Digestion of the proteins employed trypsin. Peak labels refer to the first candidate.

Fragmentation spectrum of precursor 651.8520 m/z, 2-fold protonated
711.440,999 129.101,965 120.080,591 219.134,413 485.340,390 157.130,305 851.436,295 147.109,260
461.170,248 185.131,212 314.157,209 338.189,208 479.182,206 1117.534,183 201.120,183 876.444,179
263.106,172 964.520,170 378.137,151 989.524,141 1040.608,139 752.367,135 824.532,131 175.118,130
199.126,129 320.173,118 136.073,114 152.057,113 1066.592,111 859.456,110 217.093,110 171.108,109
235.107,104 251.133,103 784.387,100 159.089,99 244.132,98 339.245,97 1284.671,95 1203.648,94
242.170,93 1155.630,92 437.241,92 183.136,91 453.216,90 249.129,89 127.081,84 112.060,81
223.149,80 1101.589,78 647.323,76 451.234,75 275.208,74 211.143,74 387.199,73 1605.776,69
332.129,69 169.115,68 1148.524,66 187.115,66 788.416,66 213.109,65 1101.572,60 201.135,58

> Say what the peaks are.
275.208	y2
485.340	y4
711.440	y6
824.532	y7
1040.608	y9
1155.630	y10
263.106	b2
378.137	b3
479.182	b4
461.170	b4-18
235.107	a2
339.245	int. PIK
437.241	int. IPEP
120.080	F immonium

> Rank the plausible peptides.
1. FDDTIPEPIKK - 99%

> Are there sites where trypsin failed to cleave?
Yes, 1: after K10.

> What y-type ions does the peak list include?
y2, y4, y6, y7, y9 and y10.

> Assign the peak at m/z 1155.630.
m/z 1155.630, ion y10, the last 10 residues (DDTIPEPIKK), charge 1+.

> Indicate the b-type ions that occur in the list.
b2, b3 and b4.